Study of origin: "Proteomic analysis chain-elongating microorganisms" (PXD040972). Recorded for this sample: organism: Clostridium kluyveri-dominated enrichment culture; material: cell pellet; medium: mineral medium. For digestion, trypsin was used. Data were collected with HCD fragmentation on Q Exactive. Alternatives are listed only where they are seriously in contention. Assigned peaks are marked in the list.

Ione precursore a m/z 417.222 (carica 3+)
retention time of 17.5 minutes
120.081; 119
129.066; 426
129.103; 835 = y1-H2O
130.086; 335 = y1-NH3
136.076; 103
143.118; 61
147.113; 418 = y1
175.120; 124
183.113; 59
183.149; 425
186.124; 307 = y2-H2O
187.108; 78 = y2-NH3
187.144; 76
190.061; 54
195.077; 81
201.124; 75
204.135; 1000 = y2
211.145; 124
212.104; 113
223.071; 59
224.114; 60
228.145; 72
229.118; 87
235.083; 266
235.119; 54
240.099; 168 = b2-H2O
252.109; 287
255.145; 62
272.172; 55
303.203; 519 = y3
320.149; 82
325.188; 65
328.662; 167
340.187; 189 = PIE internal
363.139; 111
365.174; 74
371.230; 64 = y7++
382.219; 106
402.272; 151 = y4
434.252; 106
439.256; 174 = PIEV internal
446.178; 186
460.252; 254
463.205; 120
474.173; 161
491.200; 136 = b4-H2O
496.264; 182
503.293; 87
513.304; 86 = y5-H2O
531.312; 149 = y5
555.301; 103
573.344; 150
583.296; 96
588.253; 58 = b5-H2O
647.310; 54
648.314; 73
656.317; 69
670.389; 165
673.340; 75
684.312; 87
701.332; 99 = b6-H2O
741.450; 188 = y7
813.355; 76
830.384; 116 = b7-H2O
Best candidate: EQNHPIEVVGK (0.99)
Modified residues: none; Chemical formula: C54H88N16O18; Calculated monoisotopic mass: 1248.6463 Da; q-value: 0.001; Stretches of unproven order: E1-H4, P5-I6